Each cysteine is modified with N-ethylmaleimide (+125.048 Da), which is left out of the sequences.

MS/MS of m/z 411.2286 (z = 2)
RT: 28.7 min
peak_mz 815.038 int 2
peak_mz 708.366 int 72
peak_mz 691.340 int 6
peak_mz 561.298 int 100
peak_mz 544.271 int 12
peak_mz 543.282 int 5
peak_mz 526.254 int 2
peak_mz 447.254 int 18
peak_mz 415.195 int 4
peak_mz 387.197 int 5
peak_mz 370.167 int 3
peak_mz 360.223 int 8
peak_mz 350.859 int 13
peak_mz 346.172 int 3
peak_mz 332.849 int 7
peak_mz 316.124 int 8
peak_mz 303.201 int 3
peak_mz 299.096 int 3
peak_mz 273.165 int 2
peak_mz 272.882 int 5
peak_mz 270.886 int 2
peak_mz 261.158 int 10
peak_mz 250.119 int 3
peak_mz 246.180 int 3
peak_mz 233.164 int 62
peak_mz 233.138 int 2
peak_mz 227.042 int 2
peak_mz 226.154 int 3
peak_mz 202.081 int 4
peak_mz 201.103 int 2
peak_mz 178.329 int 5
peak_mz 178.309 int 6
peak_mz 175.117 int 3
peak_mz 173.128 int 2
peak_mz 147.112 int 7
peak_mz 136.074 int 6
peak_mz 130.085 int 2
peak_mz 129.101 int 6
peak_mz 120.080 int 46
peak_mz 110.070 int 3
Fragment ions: y6 (561.30); y7 (708.37); a2 (233.16); F immonium (120.08); y5 (447.25); y6-NH3 (544.27); b2 (261.16); y4 (360.22); int(NSGG) (316.12); y1 (147.11); y1-H2O (129.10); y7-NH3 (691.34); y6-H2O (543.28); int(NS) (202.08); y3 (303.20); y2 (246.18); y7-NH3++ (346.17); y1-NH3 (130.09)
First choice: LFNSGGVK (firm)
Modifications: none | Precursor error: -2.0 ppm | Intensity explained: 82% | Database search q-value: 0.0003

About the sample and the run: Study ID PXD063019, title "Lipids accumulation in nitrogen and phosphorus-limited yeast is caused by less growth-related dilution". The study's record names Yarrowia lipolytica and Rhodotorula toruloides. Sample conditions: strain: IFO0880; material: cells; method: label-free data-dependent acquisition, Orbitrap Fusion Lumos. Proteins were subjected to digestion with trypsin. Fragmentation: HCD.